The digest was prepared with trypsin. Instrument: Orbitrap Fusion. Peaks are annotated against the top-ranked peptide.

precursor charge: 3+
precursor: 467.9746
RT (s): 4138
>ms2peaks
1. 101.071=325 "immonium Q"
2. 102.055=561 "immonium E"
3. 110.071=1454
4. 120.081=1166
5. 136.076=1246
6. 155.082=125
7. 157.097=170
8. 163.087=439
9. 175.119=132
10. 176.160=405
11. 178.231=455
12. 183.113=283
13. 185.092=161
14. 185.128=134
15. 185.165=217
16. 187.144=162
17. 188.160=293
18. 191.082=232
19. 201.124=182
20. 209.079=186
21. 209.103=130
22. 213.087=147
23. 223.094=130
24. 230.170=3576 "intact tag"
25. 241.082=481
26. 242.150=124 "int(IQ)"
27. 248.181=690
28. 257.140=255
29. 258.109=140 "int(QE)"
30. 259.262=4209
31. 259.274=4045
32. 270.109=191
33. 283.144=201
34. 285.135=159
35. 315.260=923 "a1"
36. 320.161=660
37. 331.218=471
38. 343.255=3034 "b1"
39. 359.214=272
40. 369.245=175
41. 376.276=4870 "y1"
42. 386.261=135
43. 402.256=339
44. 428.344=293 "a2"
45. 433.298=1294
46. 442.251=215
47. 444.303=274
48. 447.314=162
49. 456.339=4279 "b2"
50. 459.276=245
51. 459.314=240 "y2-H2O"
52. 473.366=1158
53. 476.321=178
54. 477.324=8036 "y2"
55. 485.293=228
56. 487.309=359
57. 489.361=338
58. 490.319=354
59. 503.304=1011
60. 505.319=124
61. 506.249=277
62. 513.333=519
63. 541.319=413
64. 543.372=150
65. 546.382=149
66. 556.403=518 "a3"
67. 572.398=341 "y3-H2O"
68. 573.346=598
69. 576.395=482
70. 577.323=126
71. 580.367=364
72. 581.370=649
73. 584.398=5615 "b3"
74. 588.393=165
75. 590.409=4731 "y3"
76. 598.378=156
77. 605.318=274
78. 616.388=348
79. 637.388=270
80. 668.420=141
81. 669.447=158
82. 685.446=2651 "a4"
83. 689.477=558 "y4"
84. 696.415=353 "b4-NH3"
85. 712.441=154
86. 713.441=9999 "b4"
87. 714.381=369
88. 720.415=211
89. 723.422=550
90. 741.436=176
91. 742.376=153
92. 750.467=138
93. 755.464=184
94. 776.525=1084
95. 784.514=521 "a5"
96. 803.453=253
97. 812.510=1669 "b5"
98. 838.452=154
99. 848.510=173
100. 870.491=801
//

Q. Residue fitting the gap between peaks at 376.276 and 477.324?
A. A residue mass of 101.048, that of threonine (T), matches the observed gap of 101.048.

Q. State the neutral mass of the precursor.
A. Evaluating 3 × (m/z − 1.00728) gives 1400.902 Da.

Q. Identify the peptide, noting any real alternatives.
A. [+229.1629]-IIQEVITK[+229.1629]
Probability: 99%